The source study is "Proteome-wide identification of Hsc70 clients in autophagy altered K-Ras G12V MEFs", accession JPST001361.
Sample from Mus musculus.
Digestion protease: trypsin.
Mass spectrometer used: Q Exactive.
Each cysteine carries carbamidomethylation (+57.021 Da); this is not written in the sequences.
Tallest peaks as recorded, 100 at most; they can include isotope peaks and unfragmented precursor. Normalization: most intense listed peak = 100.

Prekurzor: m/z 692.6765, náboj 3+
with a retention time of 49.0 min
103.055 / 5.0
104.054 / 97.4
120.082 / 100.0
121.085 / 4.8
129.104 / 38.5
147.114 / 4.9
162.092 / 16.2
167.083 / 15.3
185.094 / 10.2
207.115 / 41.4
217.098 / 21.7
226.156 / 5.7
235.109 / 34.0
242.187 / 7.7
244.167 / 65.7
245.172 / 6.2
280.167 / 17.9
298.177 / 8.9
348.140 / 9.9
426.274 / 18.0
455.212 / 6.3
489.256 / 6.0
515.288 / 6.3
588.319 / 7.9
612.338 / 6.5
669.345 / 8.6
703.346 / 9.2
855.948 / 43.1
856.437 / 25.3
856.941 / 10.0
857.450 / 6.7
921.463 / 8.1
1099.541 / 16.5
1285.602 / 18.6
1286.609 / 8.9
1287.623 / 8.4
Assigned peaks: 104.054 -> imm M, 120.082 -> imm F, 121.085 -> imm F 13C, 129.104 -> y(1)-H2O, 147.114 -> y(1), 167.083 -> internal-PS-H2O, 185.094 -> internal-PS, 207.115 -> a(2), 217.098 -> b(2)-H2O, 226.156 -> y(2)-H2O, 235.109 -> b(2), 242.187 -> internal-LK, 244.167 -> y(2), 245.172 -> y(2) 13C, 280.167 -> internal-PSL-H2O, 298.177 -> internal-PSL, 348.140 -> b(3)-H2O, 426.274 -> internal-PSLK, 455.212 -> internal-PELD, 489.256 -> y(4), 588.319 -> y(5), 612.338 -> internal-PSLKGE, 703.346 -> y(6), 855.948 -> y(16) 2+, 921.463 -> y(17) 2+, 1099.541 -> y(10), 1285.602 -> y(12), 1286.609 -> y(12) 13C, 1287.623 -> y(12) 13C2
Best match: FSMPSLKGEGPELDVNMPK (high)
Formula: C91H146N22O29S2 | Calculated monoisotopic mass: 2075.0067 Da | Mass error: +0.4 ppm | Explained intensity: 89% | Bonds covered: 9 of 18 | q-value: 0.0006 | Source protein: AHNAK nucleoprotein (Ahnak, E9Q616) | Position in protein: 1005-1023 | Species: Mus musculus | Precursor neutral mass: 2075.008 Da | Residues whose order the peaks leave open: F1-S2, P4-K7, G8-E9, G10-L13, N16-M17